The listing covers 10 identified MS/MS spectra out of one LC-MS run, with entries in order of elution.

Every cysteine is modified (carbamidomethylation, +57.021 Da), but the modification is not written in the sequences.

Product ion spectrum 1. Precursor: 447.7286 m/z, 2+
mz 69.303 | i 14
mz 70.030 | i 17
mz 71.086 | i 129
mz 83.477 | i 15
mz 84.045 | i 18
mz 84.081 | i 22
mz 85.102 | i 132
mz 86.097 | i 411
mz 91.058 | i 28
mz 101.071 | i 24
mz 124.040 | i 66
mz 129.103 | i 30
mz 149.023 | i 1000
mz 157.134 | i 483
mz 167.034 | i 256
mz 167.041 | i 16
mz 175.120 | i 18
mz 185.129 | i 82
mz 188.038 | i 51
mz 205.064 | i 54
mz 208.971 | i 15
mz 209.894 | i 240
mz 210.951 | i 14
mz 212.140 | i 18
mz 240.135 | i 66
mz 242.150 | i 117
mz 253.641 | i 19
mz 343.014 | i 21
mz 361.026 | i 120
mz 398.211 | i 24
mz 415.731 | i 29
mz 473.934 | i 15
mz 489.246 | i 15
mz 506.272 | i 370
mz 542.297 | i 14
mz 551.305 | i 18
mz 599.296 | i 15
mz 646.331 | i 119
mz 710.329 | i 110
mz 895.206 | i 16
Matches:
  ALGM[Oxidation]PFRS	highly likely
Precursor mass error: -0.3 ppm; Backbone bonds with an ion: 3 of 7
Marked peaks: 157.134 is a2 | 86.097 is imm(L/I) | 506.272 is y4 | 646.331 is y6-CH4SO | 242.150 is b3 | 710.329 is y6 | 185.129 is b2 | 415.731 is precursor-CH4SO^2 | 253.641 is y4^2 | 489.246 is y4-NH3

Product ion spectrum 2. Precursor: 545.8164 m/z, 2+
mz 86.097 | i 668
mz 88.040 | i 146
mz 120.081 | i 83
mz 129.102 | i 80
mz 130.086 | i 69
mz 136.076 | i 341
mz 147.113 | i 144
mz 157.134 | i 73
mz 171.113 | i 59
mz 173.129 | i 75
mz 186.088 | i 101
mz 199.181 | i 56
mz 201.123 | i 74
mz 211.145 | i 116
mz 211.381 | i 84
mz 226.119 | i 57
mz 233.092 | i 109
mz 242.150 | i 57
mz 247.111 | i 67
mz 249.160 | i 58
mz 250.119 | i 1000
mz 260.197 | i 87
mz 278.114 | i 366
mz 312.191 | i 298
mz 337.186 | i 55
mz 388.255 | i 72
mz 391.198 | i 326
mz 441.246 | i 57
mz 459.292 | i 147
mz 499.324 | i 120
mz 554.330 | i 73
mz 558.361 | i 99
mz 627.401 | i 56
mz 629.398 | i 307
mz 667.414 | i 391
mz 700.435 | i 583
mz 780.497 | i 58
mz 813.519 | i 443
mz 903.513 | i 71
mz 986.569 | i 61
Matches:
  NYLAAVAQLK	almost certain
Precursor mass error: +0.0 ppm; Backbone bonds with an ion: 8 of 9
Marked peaks: 250.119 is a2 | 86.097 is imm(L/I) | 700.435 is y7 | 813.519 is y8 | 278.114 is b2 | 136.076 is imm(Y) | 391.198 is b3 | 629.398 is y6 | 459.292 is y4 | 147.113 is y1 | 558.361 is y5 | 260.197 is y2 | 129.102 is y1-H2O | 388.255 is y3 | 130.086 is y1-NH3 | 171.113 is internal AV | 242.150 is internal QL

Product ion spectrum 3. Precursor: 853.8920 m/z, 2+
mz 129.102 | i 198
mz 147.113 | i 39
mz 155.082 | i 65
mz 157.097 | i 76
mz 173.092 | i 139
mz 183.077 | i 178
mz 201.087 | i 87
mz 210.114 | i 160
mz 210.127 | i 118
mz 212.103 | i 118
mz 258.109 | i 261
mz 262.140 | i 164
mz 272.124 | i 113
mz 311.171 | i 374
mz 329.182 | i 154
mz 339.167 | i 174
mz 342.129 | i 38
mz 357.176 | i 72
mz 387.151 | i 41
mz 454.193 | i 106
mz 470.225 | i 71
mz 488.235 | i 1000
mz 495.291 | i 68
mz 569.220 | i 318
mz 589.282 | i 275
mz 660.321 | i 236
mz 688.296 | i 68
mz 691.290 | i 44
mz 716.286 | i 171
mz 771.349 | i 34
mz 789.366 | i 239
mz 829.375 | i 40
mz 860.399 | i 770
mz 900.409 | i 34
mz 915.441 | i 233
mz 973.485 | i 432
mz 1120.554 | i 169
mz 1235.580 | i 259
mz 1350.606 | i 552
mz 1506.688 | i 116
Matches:
  EAGVDDFIAEATPEDK	almost certain
Precursor mass error: +0.7 ppm; Backbone bonds with an ion: 13 of 15
Marked peaks: 488.235 is y4 | 860.399 is y8 | 1350.606 is y12 | 973.485 is y9 | 569.220 is b6-H2O | 589.282 is y5 | 258.109 is b3 | 1235.580 is y11 | 789.366 is y7 | 660.321 is y6 | 129.102 is y1-H2O | 183.077 is b2-H2O | 339.167 is b4-H2O | 716.286 is b7-H2O | 1120.554 is y10 | 262.140 is y2 | 329.182 is a4 | 173.092 is a2 | 1506.688 is y14 | 272.124 is internal GVD | 454.193 is b5-H2O | 201.087 is b2 | 157.097 is internal GV | 357.176 is b4 | 470.225 is y4-H2O | 387.151 is internal GVDD | 829.375 is b8-H2O | 147.113 is y1 | 342.129 is internal PED | 900.409 is b9-H2O | 771.349 is y7-H2O

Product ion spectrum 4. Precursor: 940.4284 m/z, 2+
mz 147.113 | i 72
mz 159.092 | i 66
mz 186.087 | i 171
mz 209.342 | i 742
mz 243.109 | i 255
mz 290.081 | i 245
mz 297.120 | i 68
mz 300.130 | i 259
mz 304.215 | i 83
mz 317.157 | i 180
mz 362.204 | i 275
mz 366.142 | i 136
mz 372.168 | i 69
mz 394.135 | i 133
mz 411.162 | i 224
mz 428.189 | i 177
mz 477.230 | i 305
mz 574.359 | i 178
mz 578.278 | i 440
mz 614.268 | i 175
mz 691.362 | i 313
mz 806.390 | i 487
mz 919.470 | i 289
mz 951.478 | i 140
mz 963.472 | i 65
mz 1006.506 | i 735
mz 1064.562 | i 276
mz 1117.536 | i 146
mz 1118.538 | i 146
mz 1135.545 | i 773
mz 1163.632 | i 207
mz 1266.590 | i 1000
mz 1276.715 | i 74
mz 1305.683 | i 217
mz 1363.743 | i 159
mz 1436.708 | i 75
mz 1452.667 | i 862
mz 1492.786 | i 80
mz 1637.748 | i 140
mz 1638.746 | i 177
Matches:
  GGQGQWMESLDLTDSQK	almost certain
Precursor mass error: +0.2 ppm; Backbone bonds with an ion: 13 of 16
Marked peaks: 1266.590 is y11 | 1452.667 is y12 | 1135.545 is y10 | 1006.506 is y9 | 806.390 is y7 | 578.278 is y5 | 691.362 is y6 | 477.230 is y4 | 919.470 is y8 | 362.204 is y3 | 300.130 is b4 | 243.109 is b3 | 411.162 is b5-NH3 | 1638.746 is y14 13C | 428.189 is b5 | 614.268 is b6 | 186.087 is internal GQ | 1118.538 is y10-H2O 13C | 1117.536 is y10-H2O | 1637.748 is y14 | 147.113 is y1 | 372.168 is internal GQW | 159.092 is imm(W)

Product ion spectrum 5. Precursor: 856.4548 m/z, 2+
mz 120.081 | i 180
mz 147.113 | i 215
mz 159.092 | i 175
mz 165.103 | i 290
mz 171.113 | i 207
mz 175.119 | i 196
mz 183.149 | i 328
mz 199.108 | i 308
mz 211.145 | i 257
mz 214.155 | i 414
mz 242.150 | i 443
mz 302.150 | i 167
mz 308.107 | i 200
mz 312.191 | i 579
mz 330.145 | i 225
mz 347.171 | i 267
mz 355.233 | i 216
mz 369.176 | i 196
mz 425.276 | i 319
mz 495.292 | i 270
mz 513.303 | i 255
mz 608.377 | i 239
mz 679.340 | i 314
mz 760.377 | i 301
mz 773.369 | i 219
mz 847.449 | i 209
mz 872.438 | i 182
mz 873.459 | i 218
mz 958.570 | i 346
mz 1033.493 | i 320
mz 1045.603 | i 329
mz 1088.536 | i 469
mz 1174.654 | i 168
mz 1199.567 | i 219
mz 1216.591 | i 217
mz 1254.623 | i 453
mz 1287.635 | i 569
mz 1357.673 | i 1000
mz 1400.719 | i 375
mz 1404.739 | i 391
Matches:
  TPILAQGQDWENLVK	highly likely
Precursor mass error: +0.6 ppm; Backbone bonds with an ion: 6 of 14
Marked peaks: 312.191 is b3 | 1287.635 is y11 | 1088.536 is y9 | 1400.719 is y12 | 425.276 is b4 | 199.108 is b2 | 1199.567 is y10-NH3 | 1216.591 is y10 | 147.113 is y1 | 847.449 is precursor-H2O^2 | 171.113 is a2 | 159.092 is imm(W)

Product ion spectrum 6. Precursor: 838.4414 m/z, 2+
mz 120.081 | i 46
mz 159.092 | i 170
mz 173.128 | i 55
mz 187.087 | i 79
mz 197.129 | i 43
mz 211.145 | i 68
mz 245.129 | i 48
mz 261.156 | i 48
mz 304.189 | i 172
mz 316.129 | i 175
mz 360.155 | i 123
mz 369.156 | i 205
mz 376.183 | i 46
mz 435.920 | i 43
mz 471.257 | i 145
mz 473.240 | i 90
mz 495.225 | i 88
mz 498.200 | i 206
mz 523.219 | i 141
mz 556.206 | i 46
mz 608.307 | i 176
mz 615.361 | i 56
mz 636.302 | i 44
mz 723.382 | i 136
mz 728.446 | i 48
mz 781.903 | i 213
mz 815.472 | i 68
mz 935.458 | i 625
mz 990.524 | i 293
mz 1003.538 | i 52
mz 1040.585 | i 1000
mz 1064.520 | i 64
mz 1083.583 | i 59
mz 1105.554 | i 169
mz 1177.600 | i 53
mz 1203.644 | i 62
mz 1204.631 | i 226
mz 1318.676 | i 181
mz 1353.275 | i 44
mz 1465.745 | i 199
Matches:
  LPFDYPQSLAQQLR	almost certain
Precursor mass error: -2.8 ppm; Backbone bonds with an ion: 8 of 13
Marked peaks: 1040.585 is y9 | 781.903 is y13^2 | 1465.745 is y12 | 1318.676 is y11 | 608.307 is a5 | 523.219 is internal PFDY | 360.155 is internal PFD | 473.240 is b4 | 211.145 is b2 | 815.472 is y7 | 1203.644 is y10 | 615.361 is y5 | 728.446 is y6 | 120.081 is imm(F) | 636.302 is b5

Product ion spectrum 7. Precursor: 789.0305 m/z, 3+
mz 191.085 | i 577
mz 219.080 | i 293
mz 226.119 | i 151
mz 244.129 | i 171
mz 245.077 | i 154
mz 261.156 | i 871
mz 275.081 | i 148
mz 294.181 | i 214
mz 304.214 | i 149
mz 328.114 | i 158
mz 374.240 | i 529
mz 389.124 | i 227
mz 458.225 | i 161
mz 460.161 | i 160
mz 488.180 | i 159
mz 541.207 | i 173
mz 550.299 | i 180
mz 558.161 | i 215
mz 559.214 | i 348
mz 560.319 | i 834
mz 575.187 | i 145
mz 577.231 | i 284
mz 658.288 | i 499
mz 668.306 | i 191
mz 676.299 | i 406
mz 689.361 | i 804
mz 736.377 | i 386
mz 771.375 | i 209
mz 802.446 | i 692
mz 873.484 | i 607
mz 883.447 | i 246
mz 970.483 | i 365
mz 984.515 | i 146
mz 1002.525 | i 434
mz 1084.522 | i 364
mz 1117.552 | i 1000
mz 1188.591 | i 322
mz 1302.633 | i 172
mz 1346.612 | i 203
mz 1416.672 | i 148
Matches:
  SMGTEAVICNNADEALEWLNK	almost certain
Precursor mass error: -1.2 ppm; Backbone bonds with an ion: 14 of 20
Marked peaks: 1117.552 is y9 | 261.156 is y2 | 560.319 is y4 | 689.361 is y5 | 802.446 is y6 | 873.484 is y7 | 191.085 is a2 | 374.240 is y3 | 658.288 is b7-H2O | 1002.525 is y8 | 676.299 is b7 | 559.214 is b6-H2O | 1188.591 is y10 | 219.080 is b2 | 577.231 is b6 | 389.124 is internal CNN | 771.375 is b8-H2O | 1302.633 is y11 | 244.129 is y2-NH3 | 460.161 is internal CNNA | 488.180 is b5-H2O | 245.077 is internal DE | 1416.672 is y12 | 275.081 is internal CN | 984.515 is y8-H2O

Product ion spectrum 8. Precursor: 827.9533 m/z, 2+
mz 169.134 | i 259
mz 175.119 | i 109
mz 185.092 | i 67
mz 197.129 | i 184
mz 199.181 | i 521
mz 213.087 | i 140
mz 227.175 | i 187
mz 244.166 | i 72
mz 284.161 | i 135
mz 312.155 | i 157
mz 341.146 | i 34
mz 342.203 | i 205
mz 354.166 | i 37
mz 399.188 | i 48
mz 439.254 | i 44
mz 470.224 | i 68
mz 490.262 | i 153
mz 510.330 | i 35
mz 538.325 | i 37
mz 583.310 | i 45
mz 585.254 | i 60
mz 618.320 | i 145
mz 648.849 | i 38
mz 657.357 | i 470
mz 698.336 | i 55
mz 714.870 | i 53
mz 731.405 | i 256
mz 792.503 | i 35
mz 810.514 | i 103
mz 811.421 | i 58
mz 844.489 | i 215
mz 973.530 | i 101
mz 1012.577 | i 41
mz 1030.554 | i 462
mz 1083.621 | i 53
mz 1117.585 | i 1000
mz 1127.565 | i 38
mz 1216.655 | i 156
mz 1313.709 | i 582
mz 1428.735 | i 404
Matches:
  LIDPVSGEILQSLDR	almost certain
Precursor mass error: -1.0 ppm; Backbone bonds with an ion: 11 of 14
Marked peaks: 1117.585 is y10 | 1313.709 is y12 | 199.181 is a2 | 657.357 is y12^2 | 1030.554 is y9 | 1428.735 is y13 | 169.134 is internal PV-CO | 731.405 is y6 | 844.489 is y7 | 342.203 is b3 | 227.175 is b2 | 197.129 is internal PV | 312.155 is internal DPV | 1216.655 is y11 | 490.262 is y4 | 618.320 is y5 | 213.087 is internal DP | 284.161 is internal PVS | 175.119 is y1 | 973.530 is y8 | 470.224 is internal PVSGE | 185.092 is internal DP-CO | 811.421 is b8 | 714.870 is y13^2 | 399.188 is internal DPVS | 583.310 is internal PVSGEI | 439.254 is b4 | 648.849 is y12-NH3^2 | 538.325 is b5 | 510.330 is a5

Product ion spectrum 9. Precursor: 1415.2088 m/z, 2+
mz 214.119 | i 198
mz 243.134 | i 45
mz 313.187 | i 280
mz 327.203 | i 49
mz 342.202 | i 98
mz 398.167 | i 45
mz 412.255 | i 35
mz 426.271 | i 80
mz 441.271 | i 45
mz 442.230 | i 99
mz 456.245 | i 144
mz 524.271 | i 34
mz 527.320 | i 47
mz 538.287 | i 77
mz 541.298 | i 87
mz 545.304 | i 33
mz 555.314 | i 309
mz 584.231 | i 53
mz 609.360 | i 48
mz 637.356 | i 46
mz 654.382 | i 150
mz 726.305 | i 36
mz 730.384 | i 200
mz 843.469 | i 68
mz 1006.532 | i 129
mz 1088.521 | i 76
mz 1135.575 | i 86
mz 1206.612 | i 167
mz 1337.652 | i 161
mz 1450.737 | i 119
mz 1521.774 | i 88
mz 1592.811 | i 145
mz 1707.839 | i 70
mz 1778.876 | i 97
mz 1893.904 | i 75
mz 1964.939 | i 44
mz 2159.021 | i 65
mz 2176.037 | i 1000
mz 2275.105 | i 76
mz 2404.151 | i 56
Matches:
  VNVIEVPNADADAALMAEYIGQQLER	almost certain
Precursor mass error: +0.6 ppm; Backbone bonds with an ion: 19 of 25
Marked peaks: 2176.037 is y20 | 555.314 is b5 | 313.187 is b3 | 730.384 is y6 | 214.119 is b2 | 1206.612 is y10 | 1337.652 is y11 | 654.382 is b6 | 1592.811 is y14 | 456.245 is internal NVIE | 1006.532 is y8 | 1450.737 is y12 | 342.202 is internal VIE | 1778.876 is y16 | 1521.774 is y13 | 1135.575 is y9 | 426.271 is b4 | 538.287 is b5-NH3 | 2275.105 is y21 | 1088.521 is y20^2 | 1893.904 is y17 | 1707.839 is y15 | 843.469 is y7 | 2159.021 is y20-NH3 | 2404.151 is y22 | 584.231 is internal PNADAD | 327.203 is internal NVI | 527.320 is a5 | 637.356 is b6-NH3 | 441.271 is internal VIEV | 243.134 is internal IE | 398.167 is internal PNAD | 1964.939 is y18 | 545.304 is y4

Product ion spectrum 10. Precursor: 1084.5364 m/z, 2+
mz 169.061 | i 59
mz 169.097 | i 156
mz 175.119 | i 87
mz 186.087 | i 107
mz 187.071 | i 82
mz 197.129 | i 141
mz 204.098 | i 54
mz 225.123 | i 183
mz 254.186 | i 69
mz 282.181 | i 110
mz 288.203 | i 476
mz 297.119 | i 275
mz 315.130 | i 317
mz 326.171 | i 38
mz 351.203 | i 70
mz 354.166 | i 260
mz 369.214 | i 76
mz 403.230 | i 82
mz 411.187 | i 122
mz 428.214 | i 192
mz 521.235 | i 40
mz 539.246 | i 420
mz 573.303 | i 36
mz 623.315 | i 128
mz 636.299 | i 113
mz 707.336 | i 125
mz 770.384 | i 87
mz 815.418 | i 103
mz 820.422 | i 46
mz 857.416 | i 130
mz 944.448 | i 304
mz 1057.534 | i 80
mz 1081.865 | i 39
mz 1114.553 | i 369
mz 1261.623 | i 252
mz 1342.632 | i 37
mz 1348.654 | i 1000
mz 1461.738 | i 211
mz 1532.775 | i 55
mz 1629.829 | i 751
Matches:
  [Gln->pyro-Glu]-QIEGQPAISFGLSSFGYDIR	almost certain
Precursor mass error: -0.2 ppm; Backbone bonds with an ion: 17 of 19
Marked peaks: 1348.654 is y12 | 1629.829 is y15 | 288.203 is y2 | 539.246 is b5 | 1114.553 is y10 | 315.130 is internal EGQ | 944.448 is y8 | 297.119 is internal EGQ-H2O | 354.166 is b3 | 1261.623 is y11 | 1461.738 is y13 | 428.214 is internal IEGQ | 225.123 is b2 | 169.097 is internal PA | 197.129 is a2 | 857.416 is y7 | 623.315 is y5 | 707.336 is b7 | 411.187 is b4 | 636.299 is b6 | 282.181 is internal PAI | 186.087 is internal GQ | 815.418 is y15^2 | 175.119 is y1 | 770.384 is y6 | 187.071 is internal EG | 403.230 is y3 | 1057.534 is y9 | 369.214 is internal PAIS | 169.061 is internal EG-H2O | 1532.775 is y14 | 820.422 is b8 | 521.235 is b5-H2O | 326.171 is a3 | 573.303 is internal PAISFG

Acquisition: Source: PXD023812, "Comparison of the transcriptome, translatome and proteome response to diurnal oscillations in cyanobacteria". Species of origin: Synechocystis sp. PCC 6803 substr. GT-I. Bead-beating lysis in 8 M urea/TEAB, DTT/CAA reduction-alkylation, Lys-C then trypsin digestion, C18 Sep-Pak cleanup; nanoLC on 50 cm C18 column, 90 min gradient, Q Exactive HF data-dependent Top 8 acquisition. Sample details: strain: PCC 6803 substrain GT-I; material: cells; medium: BG-11; setting: turbidostat photobioreactor, artificial day-night light regime, 7% CO2. Protease used: trypsin. Which instrument and fragmentation? Q Exactive HF and HCD.